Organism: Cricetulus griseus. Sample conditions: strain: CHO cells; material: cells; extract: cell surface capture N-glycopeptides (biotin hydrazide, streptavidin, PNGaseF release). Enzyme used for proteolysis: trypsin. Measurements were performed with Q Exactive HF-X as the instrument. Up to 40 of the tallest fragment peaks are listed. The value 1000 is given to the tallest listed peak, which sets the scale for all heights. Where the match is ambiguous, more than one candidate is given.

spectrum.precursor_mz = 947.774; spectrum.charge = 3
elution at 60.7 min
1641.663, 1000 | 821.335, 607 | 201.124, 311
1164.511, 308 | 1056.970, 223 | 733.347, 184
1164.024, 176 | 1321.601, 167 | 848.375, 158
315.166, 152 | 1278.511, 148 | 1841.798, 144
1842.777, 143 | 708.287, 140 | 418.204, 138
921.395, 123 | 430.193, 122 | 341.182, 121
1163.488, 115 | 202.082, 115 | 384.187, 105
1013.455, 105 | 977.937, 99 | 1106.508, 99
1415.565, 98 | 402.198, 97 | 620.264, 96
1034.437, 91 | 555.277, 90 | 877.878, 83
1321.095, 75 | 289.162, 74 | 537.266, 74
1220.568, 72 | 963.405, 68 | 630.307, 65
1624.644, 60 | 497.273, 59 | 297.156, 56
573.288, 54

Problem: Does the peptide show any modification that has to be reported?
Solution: Yes. Modification list: deamidation on N6.

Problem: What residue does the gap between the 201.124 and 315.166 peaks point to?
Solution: With a residue mass of 114.043, asparagine (N) matches the gap of 114.042.

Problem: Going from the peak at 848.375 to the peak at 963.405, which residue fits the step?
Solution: That is a gap of 115.030, so it matches aspartate (D) (residue mass 115.027).

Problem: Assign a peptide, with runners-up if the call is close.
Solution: TVNSLN(deam)VSAISIPEHDEADDISDENR (0.99)

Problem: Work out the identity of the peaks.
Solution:
201.124	b(2)
202.082	internal-NS
289.162	y(2)
297.156	b(3)-H2O
315.166	b(3)
384.187	b(4)-H2O
402.198	b(4)
418.204	y(3)
430.193	internal-NSLN(deam)
497.273	b(5)-H2O
620.264	y(5)
630.307	b(6)
708.287	y(12)²⁺
733.347	y(6)
821.335	y(14)²⁺
848.375	y(7)
877.878	y(15)²⁺
921.395	y(16)²⁺
963.405	y(8)
977.937	y(17)²⁺
1013.455	y(18)²⁺
1034.437	y(9)
1056.970	y(19)²⁺
1106.508	y(20)²⁺
1163.488	y(10)
1164.024	y(21)²⁺
1220.568	y(22)²⁺
1278.511	y(11)
1321.095	y(24)²⁺
1321.601	y(24)²⁺ M+1
1415.565	y(12)
1624.644	y(14)-NH3
1641.663	y(14)

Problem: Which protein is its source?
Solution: CD166 antigen (Alcam, G3HRF8), residues 494 to 519.

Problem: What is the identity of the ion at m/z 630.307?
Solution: It is b(6) at m/z 630.307: the first 6 residues (TVNSLN), charge 1+.

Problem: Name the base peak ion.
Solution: Identity of m/z 1641.663: y(14) - the last 14 residues (PEHDEADDISDENR), charge 1+.